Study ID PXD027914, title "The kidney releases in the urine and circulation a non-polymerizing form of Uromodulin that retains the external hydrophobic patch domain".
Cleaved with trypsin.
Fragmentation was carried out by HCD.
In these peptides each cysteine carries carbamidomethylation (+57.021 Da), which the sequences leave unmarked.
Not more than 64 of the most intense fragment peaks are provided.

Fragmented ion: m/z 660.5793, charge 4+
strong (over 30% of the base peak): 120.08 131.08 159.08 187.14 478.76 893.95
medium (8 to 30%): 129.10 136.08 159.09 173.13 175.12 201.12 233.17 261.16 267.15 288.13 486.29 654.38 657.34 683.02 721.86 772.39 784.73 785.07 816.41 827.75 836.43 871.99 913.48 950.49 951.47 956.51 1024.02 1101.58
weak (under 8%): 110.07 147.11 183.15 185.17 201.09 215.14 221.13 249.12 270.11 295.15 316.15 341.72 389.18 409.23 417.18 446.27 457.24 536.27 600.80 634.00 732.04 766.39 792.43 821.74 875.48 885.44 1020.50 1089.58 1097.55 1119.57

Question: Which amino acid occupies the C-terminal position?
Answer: Arginine (R)

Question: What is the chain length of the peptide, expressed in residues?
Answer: Length: 22 residues.

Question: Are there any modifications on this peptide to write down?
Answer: Yes, the peptide has deamidation on N9.

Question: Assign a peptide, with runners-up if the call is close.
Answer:
* SAEGTFFIN(deam)KTEIEDFPRFPHR 99%

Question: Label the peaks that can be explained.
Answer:
y1	175.12
y3	409.23
y7	956.51
y7++	478.76
y8++	536.27
y9++	600.80
y10++	657.34
y11++	721.86
y12++	772.39
y13++	836.43
y14++	893.95
y15++	950.49
y15+++	634.00
y16++	1024.02
y16+++	683.02
y17++	1097.55
y17+++	732.04
y19+++	784.73
y20+++	827.75
b2	159.08
y6-NH3	792.43
y14-NH3++	885.44
b3-H2O	270.11
a2	131.08
int AE	201.09
int TF-CO	221.13
int FI-CO	233.17
int TF	249.12
int FI	261.16
int FF-CO	267.15
int FF	295.15
Imm-H	110.07
Imm-F	120.08
y19+++ isotope	785.07

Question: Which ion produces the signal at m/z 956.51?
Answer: The peak at m/z 956.51 is assigned to y7, which represents the last 7 residues (FPRFPHR), charge 1+.

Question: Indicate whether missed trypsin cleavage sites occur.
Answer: Yes, 2: after K10 and R18.